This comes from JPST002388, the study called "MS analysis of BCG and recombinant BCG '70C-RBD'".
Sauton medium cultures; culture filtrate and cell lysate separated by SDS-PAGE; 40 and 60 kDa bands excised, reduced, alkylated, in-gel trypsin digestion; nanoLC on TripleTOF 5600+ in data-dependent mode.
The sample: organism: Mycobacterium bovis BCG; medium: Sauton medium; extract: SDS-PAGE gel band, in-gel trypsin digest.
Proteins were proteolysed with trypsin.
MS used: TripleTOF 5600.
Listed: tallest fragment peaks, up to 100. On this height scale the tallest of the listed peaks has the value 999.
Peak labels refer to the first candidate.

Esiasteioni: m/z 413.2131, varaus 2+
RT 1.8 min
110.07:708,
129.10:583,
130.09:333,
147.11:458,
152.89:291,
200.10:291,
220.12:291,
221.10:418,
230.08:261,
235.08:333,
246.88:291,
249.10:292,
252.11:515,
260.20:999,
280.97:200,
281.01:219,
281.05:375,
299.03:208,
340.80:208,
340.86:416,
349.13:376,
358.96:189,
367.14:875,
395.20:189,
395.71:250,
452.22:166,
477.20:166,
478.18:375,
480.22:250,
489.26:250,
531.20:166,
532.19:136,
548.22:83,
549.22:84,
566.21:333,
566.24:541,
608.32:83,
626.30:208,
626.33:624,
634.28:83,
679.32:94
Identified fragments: 147.11 = y1, 260.20 = y2, 489.26 = y4, 626.33 = y5, 200.10 = b2, 566.24 = b5, 679.32 = b6, 129.10 = y1-H2O, 130.09 = y1-NH3, 608.32 = y5-H2O, 548.22 = b5-H2O, 549.22 = b5-NH3, 367.14 = internal HND, 480.22 = internal HNDL, 110.07 = imm H
Top candidate: AQHNDLK
Confidence: 98%
Modifications: none
Formula: C34H56N12O12
Calculated mass: 824.4141 Da
Backbone bonds with an ion: 4 of 6
Measured neutral mass: 824.412 Da
Stretches of unproven order: A1-Q2, N4-D5